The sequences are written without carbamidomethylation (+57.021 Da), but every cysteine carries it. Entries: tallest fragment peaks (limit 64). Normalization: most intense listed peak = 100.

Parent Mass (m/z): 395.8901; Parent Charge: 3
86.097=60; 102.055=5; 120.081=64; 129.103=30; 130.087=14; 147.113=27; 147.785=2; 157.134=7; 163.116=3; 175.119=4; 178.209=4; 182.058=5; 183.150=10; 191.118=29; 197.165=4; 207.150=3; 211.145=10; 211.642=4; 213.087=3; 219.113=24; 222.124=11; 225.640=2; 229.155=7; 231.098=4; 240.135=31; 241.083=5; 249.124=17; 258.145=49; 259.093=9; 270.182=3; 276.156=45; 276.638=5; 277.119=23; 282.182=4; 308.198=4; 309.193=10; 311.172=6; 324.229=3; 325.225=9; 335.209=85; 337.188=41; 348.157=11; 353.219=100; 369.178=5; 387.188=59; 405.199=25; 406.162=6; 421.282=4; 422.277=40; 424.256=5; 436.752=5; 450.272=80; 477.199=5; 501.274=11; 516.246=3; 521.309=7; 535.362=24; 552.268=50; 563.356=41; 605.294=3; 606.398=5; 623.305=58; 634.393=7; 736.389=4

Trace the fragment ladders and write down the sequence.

Precursor m/z 395.8901 at 3+ works out to 1184.648 Da neutral mass.

y ions, from the C-terminus, starting at water plus a proton (19.018):
y1 147.113: +128.095 = K
y2 276.156: +129.043 = E
y3 405.199: +129.043 = E
y4 552.268: +147.069 = F
y5 623.305: +71.037 = A
y6 736.389: +113.084 = L/I
From the last y ion to the intact peptide (MH+): 449.27 = an unassigned stretch

The b-ion series, read from the N-terminus, with a start of 1.007 (one proton):
b? 240.135: +239.128 = an unassigned stretch
b? 353.219: +113.084 = L/I
b? 450.272: +97.053 = P
b? 563.356: +113.084 = L/I
b? 634.393: +71.037 = A

What the steps support is [gap 239.128]LPLAFEEK; they leave the rest open. L is written for L/I.

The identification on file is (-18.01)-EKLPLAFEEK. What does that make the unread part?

Gap 239.128 -> (-18.01)-EK (239.127)
Calculated mass 1184.644 Da; observed 1184.648 Da.

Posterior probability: 99%
Interpreted peaks:
353.22 b(3)
335.21 b(3)-H2O
450.27 b(4)
120.08 F immonium
86.10 L/I immonium
387.19 y(3)-H2O
623.31 y(5)
552.27 y(4)
258.15 y(2)-H2O
276.16 y(2)
563.36 b(5)
422.28 a(4)
240.14 b(2)
129.10 y(1)-H2O
191.12 internal-AF-CO
147.11 y(1)
405.20 y(3)
219.11 internal-AF
535.36 a(5)
277.12 internal-FE
249.12 internal-FE-CO
130.09 y(1)-NH3
222.12 b(2)-H2O
348.16 internal-AFE
183.15 internal-LP-CO
211.15 internal-LP
325.23 a(3)
259.09 internal-EE
634.39 b(6)
406.16 internal-FEE
606.40 a(6)
241.08 internal-EE-H2O
276.64 y(4)²⁺
477.20 internal-AFEE
102.06 E immonium
231.10 internal-EE-CO
736.39 y(6)
282.18 b(5)²⁺
324.23 internal-LPL
605.29 y(5)-H2O
225.64 b(4)²⁺